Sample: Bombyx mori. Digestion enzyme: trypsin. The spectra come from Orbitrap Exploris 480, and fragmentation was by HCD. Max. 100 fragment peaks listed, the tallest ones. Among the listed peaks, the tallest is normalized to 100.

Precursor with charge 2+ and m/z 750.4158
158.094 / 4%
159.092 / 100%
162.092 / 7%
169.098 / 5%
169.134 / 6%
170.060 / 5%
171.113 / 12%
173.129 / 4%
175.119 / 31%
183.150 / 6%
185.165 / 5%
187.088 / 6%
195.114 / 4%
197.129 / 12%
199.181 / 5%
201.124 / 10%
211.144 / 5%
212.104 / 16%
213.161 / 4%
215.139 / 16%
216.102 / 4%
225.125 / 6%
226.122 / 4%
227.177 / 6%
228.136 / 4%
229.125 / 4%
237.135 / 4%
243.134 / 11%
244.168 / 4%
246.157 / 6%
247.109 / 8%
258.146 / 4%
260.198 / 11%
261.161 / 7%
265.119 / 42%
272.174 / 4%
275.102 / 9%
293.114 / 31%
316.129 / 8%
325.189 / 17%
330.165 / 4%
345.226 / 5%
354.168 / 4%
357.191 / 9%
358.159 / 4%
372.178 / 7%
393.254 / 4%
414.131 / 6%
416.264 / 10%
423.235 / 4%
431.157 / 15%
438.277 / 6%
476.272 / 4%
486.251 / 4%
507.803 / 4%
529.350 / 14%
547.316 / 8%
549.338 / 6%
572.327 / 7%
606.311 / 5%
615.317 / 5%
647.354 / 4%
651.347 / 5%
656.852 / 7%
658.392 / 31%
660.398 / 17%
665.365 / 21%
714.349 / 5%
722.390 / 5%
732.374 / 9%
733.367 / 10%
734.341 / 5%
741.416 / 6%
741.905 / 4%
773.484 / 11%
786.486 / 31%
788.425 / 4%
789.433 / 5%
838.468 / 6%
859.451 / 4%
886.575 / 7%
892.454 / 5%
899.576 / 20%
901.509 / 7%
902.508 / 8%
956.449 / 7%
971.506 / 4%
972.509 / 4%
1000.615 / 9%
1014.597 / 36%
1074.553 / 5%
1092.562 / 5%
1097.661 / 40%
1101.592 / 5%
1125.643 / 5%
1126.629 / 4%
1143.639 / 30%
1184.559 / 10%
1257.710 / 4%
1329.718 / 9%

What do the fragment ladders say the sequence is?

At charge 2+, a precursor m/z of 750.4158 gives a neutral mass of 1498.817 Da.

With water plus a proton (19.018) as the starting point, the y ladder from the C-terminus reads:
y1 175.119: +156.101 = R
y2 246.157: +71.038 = A
y3 345.226: +99.069 = V
y4 416.264: +71.038 = A
y5 529.350: +113.086 = L/I
y6 658.392: +129.042 = E
y7 786.486: +128.094 = K
y8 899.576: +113.090 = L/I
y9 1014.597: +115.021 = D
y10 1143.639: +129.042 = E
y11 1329.718: +186.079 = W
From the last y ion up to MH+: 170.11 = a gap, perhaps A + V, or G + L/I

b series, reading in from the N-terminus, initial value a proton (1.007):
b2 171.113: +170.106 = a gap, perhaps A + V, or G + L/I
b3 357.191: +186.078 = W
b(n) 714.349: +357.158 = an unassigned stretch

Combined: <gap 170.106>WEDLKELAVAR. These steps give only the mass of each gap. Mass does not tell L from I, so L stands for either.

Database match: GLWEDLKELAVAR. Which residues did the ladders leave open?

170.106 = GL (calculated 170.106)
The peptide's calculated mass is 1498.814 Da.

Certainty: secure, 99%
Fragment ions: 175.12 is y1, 246.16 is y2, 345.23 is y3, 416.26 is y4, 529.35 is y5, 658.39 is y6, 786.49 is y7, 899.58 is y8, 1014.60 is y9, 507.80 is y9++, 1143.64 is y10, 572.33 is y10++, 1329.72 is y11, 665.37 is y11++, 171.11 is b2, 357.19 is b3, 714.35 is b6, 486.25 is b8++, 158.09 is y1-NH3, 1125.64 is y10-H2O, 1126.63 is y10-NH3, 656.85 is y11-NH3++, 741.42 is precursor-H2O++, 741.91 is precursor-NH3++, 215.14 is int(EL-CO), 225.13 is int(EL-H2O), 243.13 is int(EL), 258.15 is int(KE), 316.13 is int(WE), 431.16 is int(WED), 159.09 is imm W